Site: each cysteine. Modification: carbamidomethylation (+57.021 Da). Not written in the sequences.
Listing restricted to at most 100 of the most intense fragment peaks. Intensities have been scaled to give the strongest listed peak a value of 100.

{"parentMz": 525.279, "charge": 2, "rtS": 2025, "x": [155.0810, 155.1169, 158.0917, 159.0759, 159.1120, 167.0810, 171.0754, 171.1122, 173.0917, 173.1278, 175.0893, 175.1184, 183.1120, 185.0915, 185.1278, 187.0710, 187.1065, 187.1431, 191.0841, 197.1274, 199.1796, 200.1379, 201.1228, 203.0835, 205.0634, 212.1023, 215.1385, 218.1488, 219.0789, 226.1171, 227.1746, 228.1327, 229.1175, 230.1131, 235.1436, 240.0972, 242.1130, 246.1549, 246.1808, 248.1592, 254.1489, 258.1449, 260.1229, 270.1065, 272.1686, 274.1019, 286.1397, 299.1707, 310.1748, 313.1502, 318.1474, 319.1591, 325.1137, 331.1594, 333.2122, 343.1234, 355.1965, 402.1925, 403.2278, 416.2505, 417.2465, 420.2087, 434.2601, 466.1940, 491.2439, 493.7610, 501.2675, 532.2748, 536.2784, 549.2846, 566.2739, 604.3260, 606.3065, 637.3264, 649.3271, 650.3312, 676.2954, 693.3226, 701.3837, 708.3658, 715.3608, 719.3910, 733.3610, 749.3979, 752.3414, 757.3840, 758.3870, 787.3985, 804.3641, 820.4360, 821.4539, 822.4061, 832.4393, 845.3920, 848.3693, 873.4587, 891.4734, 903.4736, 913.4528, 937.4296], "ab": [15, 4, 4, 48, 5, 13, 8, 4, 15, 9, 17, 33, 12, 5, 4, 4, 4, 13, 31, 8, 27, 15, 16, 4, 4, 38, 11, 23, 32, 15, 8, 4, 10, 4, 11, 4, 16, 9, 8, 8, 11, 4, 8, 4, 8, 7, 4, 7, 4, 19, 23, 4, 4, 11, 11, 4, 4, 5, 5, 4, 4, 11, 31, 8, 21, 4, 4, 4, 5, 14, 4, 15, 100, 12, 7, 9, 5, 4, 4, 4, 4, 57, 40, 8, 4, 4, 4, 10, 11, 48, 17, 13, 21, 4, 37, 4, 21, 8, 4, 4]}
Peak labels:
ion	m/z
y6	606.31
y7	719.39
b2	159.08
y8	820.44
b3-H2O	212.10
y4	434.26
y9	891.47
b4-H2O	313.15
internal SAT-H2O	242.11
y5	549.28
b9	804.36
b4	331.16
y3	333.21
internal SAT	260.12
y2	246.18
internal GDT	274.10
y4-H2O	416.25
y9-H2O	873.46
internal LGD	286.14
b3	230.11
y7-H2O	701.38
b6	501.27
Call: ASATLGDTSVK [99%]
Modifications: none
Intensity explained: 37%
Bonds covered: 8 of 10
Cleavage: one end was not made by the enzyme
Order not fixed by the main ion series: A1-S2, V10-K11

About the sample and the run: Protein cleavage by trypsin. Mass spectrometer: Q Exactive. Fragmentation method: HCD.